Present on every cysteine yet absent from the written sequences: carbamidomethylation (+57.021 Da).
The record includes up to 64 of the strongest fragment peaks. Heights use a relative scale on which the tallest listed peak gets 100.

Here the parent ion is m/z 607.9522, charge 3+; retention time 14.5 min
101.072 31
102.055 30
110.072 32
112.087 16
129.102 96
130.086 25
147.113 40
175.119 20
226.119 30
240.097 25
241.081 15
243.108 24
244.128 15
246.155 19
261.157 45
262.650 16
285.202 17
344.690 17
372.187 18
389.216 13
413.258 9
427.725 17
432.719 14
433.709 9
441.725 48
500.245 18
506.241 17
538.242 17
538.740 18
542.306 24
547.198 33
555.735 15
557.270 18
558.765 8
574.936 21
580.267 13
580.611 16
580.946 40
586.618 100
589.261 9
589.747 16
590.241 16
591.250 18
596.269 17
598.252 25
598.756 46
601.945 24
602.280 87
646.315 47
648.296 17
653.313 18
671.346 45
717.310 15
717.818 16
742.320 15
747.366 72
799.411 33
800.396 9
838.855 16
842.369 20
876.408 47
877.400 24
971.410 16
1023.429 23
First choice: RKQEEQM(ox)ETEQQNK [almost certain]
Chemical formula: C71H120N24O30S
Matched intensity: 58%
Cleavages seen: 11 of 13
Precursor neutral mass: 1820.835 Da
Fragment ions:
101.072 31 imm. Q
102.055 30 imm. E
110.072 32 ?
112.087 16 imm. R-NH3
129.102 96 y1-H2O
130.086 25 y1-NH3
147.113 40 y1
175.119 20 ?
226.119 30 ?
240.097 25 ?
241.081 15 ?
243.108 24 ?
244.128 15 y2-NH3
246.155 19 ?
261.157 45 y2
262.650 16 b4-H2O²⁺
285.202 17 b2
344.690 17 ?
372.187 18 y3-NH3
389.216 13 y3
413.258 9 b3
427.725 17 ?
432.719 14 ?
433.709 9 ?
441.725 48 ?
500.245 18 y4-NH3
506.241 17 ?
538.242 17 b8²⁺
538.740 18 b8²⁺ iso1
542.306 24 b4
547.198 33 ?
555.735 15 ?
557.270 18 ?
558.765 8 ?
574.936 21 ?
580.267 13 b9-NH3²⁺
580.611 16 ?
580.946 40 ?
586.618 100 prec-CH4SO³⁺
589.261 9 ?
589.747 16 ?
590.241 16 ?
591.250 18 ?
596.269 17 ?
598.252 25 ?
598.756 46 ?
601.945 24 prec-H2O³⁺
602.280 87 prec-NH3³⁺
646.315 47 y5
648.296 17 ?
653.313 18 ?
671.346 45 b5
717.310 15 b11²⁺
717.818 16 b11²⁺ iso1
742.320 15 ?
747.366 72 y6
799.411 33 b6
800.396 9 ?
838.855 16 ?
842.369 20 ?
876.408 47 y7
877.400 24 ?
971.410 16 ?
1023.429 23 y8

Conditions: Material from Homo sapiens was analysed. Experimental condition: material: cell line; strain: A2780CP70. Protease used: trypsin. How were the ions fragmented? By HCD.